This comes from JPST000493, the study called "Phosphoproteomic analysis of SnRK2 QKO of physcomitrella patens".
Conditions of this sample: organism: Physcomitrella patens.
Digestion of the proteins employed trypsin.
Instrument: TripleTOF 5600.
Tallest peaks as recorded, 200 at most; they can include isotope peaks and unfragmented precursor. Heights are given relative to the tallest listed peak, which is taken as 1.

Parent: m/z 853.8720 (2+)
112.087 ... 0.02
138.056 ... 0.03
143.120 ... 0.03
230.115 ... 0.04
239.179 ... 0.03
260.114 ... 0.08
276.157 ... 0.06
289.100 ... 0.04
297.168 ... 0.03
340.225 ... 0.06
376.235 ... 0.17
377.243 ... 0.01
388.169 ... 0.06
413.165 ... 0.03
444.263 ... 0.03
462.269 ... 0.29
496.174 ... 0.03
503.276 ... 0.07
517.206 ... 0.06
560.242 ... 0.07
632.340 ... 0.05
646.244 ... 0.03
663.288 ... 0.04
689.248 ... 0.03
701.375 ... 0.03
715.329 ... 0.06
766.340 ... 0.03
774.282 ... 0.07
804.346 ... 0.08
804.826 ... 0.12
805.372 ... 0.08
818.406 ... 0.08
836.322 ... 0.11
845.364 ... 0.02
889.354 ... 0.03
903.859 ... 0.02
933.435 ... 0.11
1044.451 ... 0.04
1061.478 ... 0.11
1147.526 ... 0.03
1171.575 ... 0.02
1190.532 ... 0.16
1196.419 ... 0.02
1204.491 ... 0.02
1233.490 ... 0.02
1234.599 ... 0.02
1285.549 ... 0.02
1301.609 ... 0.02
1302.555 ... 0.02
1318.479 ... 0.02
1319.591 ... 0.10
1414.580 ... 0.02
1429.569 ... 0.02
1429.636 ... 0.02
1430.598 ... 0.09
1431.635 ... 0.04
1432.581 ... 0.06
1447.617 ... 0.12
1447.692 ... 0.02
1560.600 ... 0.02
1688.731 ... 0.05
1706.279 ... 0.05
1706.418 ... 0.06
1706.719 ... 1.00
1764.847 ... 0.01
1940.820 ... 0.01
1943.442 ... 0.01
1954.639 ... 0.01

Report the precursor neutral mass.
1705.729 Da, i.e. (m/z − 1.00728) × 2.

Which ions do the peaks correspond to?
- y2 +EK, 276.157
- y4 +NI, 503.276
- y6 +WE, 818.406
- y7 +D, 933.435
- y8 +Q, 1061.478
- y9 +E, 1190.532
- y10 +E, 1319.591
- y11 +Q, 1447.617
- y12^2 +C[Carbamidomethyl], 804.346
- b3 +VC[Carbamidomethyl]Q, 388.169
- b4 +E, 517.206
- b5 +E, 646.244
- b10, 1318.479
- b12 +IE, 1560.600
- y8-NH3, 1044.451
- y10-NH3, 1302.555
- y11-H2O, 1429.636
- y11-NH3, 1430.598
- y11-H2O^2, 715.329
- b11-NH3, 1414.580
- parent-NH3^2, 845.364
- parent, 1706.719

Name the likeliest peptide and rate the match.
VC[Carbamidomethyl]QEEQDWENIEK (0.99)

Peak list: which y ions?
y2, y4, y6, y7, y8, y9, y10, y11 and y12.

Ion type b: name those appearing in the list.
b3, b4, b5, b10 and b12.

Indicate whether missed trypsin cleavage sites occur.
No missed sites.